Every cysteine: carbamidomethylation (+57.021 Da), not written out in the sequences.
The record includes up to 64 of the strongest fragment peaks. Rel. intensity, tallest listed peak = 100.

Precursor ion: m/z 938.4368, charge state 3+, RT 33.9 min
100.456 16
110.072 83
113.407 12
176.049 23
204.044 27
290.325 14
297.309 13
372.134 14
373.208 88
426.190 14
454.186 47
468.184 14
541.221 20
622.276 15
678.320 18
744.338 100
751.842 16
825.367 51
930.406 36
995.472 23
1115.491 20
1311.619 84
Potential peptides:
  [+43.0058]-CLHSVGQPLTGHGDPVGQWPCNPEK: low
Annotated peaks: 373.208: y3 +PEK | 744.338: y6 +PCN | 930.406: y7 +W | 1115.491: y9 +GQ | 1311.619: y11 +PV | 204.044: b1 +[+43.0058]-C | 454.186: b3 +LH | 541.221: b4 +S | 825.367: b7 +VGQ | 751.842: b14^2+ | 622.276: b5-H2O | 176.049: a1 | 426.190: a3 | 372.134: internal PCN | 110.072: immonium H

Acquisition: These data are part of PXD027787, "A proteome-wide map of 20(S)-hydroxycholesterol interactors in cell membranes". Organism of origin: Mus musculus. Biotinylated probe pulldowns from NIH3T3 cell lysates; on-bead reduction, alkylation and trypsin digestion; C18 stage-tip desalting; TMT6/TMT10 labelling or label-free; Orbitrap Eclipse with real-time search and Q Exactive HF. Sample conditions: strain: NIH3T3; material: cell lysate; extract: biotinylated 20(S)-hydroxycholesterol probe pulldown. The proteins were cleaved with trypsin. MS2 fragmentation method: HCD.